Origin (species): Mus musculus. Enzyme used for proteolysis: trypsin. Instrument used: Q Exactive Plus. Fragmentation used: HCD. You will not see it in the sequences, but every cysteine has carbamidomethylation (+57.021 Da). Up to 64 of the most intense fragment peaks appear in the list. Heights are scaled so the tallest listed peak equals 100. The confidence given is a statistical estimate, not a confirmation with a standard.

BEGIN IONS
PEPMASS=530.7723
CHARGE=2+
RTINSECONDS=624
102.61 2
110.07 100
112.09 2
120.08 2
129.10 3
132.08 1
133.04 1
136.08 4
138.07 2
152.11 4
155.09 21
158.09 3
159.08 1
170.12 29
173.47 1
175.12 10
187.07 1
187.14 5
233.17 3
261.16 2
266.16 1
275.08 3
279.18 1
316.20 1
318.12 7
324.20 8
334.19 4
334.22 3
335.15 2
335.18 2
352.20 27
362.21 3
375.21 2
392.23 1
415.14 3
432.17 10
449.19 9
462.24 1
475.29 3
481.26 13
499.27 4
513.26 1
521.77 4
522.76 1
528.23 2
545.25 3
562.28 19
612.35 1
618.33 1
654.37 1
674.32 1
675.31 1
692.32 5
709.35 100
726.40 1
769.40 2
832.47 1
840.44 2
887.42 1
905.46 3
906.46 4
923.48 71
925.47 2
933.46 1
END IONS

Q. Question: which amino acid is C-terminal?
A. Residue: arginine (R).

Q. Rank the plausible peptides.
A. HK[hydroxyisobutyryl]FINCR
Est. probability: 0.90

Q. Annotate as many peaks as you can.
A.
709.35: y5
110.07: immonium H
923.48: y6
352.20: b2
562.28: y4
481.26: b3-H2O
175.12: y1
432.17: y3-NH3
449.19: y3
324.20: a2
318.12: y2-NH3
692.32: y5-NH3
521.77: precursor-H2O++
499.27: b3
334.19: b2-H2O
906.46: y6-NH3
362.21: internal K[hydroxyisobutyryl]F
275.08: internal NC
158.09: y1-NH3
233.17: internal FI-CO
475.29: internal K[hydroxyisobutyryl]FI
545.25: y4-NH3
335.15: y2
112.09: immonium R-NH3
120.08: immonium F
261.16: internal FI
612.35: b4
726.40: b5
462.24: y6++
133.04: immonium C(cam)

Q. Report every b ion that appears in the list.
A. b2, b3, b4 and b5.

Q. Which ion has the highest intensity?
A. m/z 709.35 is identified as y5, representing the last 5 residues (FINCR), charge 1+.